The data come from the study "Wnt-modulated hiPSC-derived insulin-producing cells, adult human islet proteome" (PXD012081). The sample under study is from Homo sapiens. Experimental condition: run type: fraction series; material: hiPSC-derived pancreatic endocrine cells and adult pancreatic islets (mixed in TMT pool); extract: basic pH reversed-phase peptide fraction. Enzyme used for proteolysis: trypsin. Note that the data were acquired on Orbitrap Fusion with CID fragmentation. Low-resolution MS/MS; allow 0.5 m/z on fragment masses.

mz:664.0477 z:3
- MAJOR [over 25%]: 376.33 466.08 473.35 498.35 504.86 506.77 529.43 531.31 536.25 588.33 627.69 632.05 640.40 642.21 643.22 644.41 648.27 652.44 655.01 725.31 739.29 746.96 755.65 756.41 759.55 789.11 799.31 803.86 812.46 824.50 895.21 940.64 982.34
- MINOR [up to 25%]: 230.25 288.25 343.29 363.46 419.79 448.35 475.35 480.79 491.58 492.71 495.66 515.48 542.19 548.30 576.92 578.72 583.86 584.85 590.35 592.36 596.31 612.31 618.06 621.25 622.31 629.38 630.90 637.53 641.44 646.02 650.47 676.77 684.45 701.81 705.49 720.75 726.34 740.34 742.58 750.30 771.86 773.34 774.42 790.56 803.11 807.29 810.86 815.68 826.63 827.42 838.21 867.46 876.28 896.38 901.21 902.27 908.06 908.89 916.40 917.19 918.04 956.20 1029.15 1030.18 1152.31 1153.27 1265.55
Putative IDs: {"[TMT6plex]-LPTVVQDLGLHDGIQR": "secure"}
Modifications: a TMT 6/10/11-plex tag on the N-terminus | Calculated mass: 1989.1210 Da | Bonds covered: 10 of 15 | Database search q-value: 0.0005 | Protein match: Bifunctional heparan sulfate N-deacetylase/N-sulfotransferase 2 (NDST2, P52849) | Protein positions: 262-277 | Neutral mass: 1989.121 Da
Peak identities: 473.35 -> y4; 588.33 -> y5; 838.21 -> y7; 419.79 -> y7^2+; 895.21 -> y8; 448.35 -> y8^2+; 504.86 -> y9^2+; 824.50 -> y15^2+; 343.29 -> b1; 640.40 -> b4; 739.29 -> b5; 867.46 -> b6; 982.34 -> b7; 548.30 -> b8^2+; 576.92 -> b9^2+; 1265.55 -> b10; 701.81 -> b11^2+; 759.55 -> b12^2+; 622.31 -> b4-H2O; 725.31 -> y6 or y13^2+; 641.44 -> b4 isotope; 740.34 -> b5 isotope; 896.38 -> y8 isotope